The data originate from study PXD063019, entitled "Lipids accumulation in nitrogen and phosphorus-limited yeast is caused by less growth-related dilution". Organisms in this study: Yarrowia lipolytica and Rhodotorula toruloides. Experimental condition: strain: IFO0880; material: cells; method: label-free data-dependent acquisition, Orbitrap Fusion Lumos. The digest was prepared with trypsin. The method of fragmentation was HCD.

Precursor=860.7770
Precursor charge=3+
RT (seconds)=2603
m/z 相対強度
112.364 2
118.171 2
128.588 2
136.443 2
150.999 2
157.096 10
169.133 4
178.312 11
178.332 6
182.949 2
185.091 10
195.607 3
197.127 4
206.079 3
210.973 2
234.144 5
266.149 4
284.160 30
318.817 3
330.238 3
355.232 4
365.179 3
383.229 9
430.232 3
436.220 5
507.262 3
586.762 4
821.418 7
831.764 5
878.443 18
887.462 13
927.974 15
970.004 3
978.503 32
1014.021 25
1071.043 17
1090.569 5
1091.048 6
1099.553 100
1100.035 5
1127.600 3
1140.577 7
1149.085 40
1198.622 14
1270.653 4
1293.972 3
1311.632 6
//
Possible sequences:
1. SPVVGNATVNSQRPQASPPVSAAMSK | 99%
Formula: C108H182N34O37S | Calculated mass: 2579.3126 Da | Precursor mass error: -1.3 ppm | Precursor neutral mass: 2579.309 Da
Peaks accounted for:
  234.144 y2
  365.179 y3
  436.220 y4
  507.262 y5
  887.462 y9
  1270.653 y13
  821.418 y16^2
  878.443 y17^2
  927.974 y18^2
  978.503 y19^2
  1014.021 y20^2
  1071.043 y21^2
  1099.553 y22^2
  1149.085 y23^2
  1198.622 y24^2
  831.764 y25^3
  185.091 b2
  284.160 b3
  383.229 b4
  1091.048 y22-NH3^2
  1140.577 y23-NH3^2
  266.149 b3-H2O
  157.096 a2
  355.232 a4
  169.133 internal-PV-CO
  197.127 internal-PV